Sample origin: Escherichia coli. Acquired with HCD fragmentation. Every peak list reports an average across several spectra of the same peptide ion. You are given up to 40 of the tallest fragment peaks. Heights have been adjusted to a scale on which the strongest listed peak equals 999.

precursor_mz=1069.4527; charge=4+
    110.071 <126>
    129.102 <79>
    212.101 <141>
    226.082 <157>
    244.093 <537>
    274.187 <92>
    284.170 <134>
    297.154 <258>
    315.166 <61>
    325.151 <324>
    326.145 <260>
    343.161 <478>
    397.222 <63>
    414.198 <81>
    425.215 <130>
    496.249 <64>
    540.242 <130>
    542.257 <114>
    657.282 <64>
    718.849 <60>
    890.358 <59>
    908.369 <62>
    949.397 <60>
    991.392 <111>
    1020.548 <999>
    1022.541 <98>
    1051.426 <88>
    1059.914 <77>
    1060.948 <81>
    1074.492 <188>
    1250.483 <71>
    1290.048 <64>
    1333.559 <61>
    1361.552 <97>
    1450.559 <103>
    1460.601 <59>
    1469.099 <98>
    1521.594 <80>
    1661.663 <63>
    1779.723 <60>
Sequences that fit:
1. ENVAPNNVDNN(+0.98)GVNTGSGGTMLHSDGSSMNNDGMTKDEEHK - 0.55
2. ENVAPNNVDN(+0.98)NGVNTGSGGTMLHSDGSSMNNDGMTKDEEHK - 0.10
3. ENVAPN(+0.98)NVDNNGVNTGSGGTMLHSDGSSMNNDGMTKDEEHK - 0.10
4. ENVAPNN(+0.98)VDNNGVNTGSGGTMLHSDGSSMNNDGMTKDEEHK - 0.10
5. another sequence or form - 0.15
These differ only in where the modification sits.
From protein: Uncharacterized protein YbgS (ybgS, P0AAV6)
Location: 51-91
Protein's organism: Escherichia coli
Assignments, taking the likeliest candidate:
immonium H: 110.071
y1-H2O: 129.102
int. PN: 212.101
b2-H2O: 226.082
b2: 244.093
y2: 284.170
a3: 315.166
b3-H2O: 325.151
int. PNN: 326.145
b3: 343.161
b4: 414.198
int. PNNV: 425.215
int. PNNVD: 540.242
y4: 542.257
y5: 657.282
y16++: 890.358
y18++: 991.392
y19-NH3++: 1051.426
y19++: 1059.914
y9: 1074.492
y26++: 1361.552
y28-NH3++: 1460.601
y28++: 1469.099
y32++: 1661.663
y16: 1779.723